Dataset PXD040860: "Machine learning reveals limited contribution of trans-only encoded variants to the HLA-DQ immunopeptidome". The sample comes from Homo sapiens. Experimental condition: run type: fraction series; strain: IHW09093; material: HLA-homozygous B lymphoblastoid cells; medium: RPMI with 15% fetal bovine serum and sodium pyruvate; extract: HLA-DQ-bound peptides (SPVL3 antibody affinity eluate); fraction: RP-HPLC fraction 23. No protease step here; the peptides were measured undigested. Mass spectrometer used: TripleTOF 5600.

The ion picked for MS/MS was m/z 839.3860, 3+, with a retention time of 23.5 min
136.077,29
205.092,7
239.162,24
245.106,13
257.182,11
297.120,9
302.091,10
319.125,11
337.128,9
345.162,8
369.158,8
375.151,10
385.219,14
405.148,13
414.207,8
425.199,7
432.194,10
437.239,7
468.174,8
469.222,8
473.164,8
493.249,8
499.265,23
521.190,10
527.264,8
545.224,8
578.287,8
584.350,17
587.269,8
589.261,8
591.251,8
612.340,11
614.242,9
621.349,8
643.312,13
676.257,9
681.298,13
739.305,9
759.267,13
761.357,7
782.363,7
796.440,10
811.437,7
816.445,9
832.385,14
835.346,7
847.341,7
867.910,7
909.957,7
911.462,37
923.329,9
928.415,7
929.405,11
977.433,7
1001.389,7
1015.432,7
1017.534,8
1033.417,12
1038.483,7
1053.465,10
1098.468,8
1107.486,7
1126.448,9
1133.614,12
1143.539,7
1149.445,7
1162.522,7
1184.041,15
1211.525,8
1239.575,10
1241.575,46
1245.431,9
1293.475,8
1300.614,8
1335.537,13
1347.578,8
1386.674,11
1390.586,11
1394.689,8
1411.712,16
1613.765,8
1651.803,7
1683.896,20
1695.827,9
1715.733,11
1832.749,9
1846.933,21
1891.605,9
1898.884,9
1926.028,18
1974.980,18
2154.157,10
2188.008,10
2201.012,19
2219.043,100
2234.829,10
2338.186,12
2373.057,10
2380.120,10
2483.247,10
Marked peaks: 385.219: b3, 499.265: b4, 584.350: a5, 612.340: b5, 761.357: b14-H2O^2+, 796.440: b7, 911.462: b8, 1184.041: b21^2+, 1241.575: b11, 1390.586: y12, 1846.933: b17
ID: LDRNLPSDSQDLGQHGLEEDFM
ID confidence: 0.90
Elemental formula: C105H162N30O40S; Monoisotopic mass: 2515.1285 Da; Error: +3.0 ppm; Explained intensity: 18%; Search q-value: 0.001; Source protein: Serglycin (SRGN, P10124); Species: Homo sapiens; Residues the ladder does not order: L1-R3, P6-S7, S9-Q10, L12-L17, E18-F21